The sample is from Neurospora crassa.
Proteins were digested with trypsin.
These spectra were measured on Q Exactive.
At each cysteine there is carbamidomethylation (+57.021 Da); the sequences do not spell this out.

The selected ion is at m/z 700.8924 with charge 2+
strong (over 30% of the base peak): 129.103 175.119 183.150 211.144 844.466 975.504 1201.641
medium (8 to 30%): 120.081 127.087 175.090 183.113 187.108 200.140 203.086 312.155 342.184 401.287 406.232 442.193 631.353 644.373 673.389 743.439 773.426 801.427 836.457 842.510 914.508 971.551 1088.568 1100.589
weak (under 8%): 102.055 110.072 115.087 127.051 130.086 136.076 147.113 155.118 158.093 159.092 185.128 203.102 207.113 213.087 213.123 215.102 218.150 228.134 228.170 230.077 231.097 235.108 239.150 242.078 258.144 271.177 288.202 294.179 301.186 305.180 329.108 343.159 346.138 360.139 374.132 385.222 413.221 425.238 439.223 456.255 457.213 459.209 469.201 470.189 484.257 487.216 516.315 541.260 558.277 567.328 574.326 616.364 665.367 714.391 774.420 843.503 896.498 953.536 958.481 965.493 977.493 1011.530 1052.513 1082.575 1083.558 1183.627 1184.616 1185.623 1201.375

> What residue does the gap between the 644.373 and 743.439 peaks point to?
A residue mass of 99.068, that of valine (V), matches the observed gap of 99.066.

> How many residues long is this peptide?
Its length is 12 residues.

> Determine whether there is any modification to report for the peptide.
No.

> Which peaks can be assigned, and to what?
y1 +R 175.119
y2 +L 288.202
y3 +I 401.287
y4 +D 516.315
y5 +Q 644.373
y6 +V 743.439
y7 +V 842.510
y8 +E 971.551
y9 +E 1100.589
y10 +T 1201.641
y11++ +K 665.367
b2 +AK 200.140
b3 +T 301.186
y1-NH3 158.093
y2-NH3 271.177
y8-H2O 953.536
y9-H2O 1082.575
y9-NH3 1083.558
y10-H2O 1183.627
y10-NH3 1184.616
b2-NH3 183.113
b5-H2O 541.260
int VQD 343.159
int TEE 360.139
int TEEV 459.209
E immonium 102.055

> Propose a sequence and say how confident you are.
1) AKTEEVVQDILR, probability 99%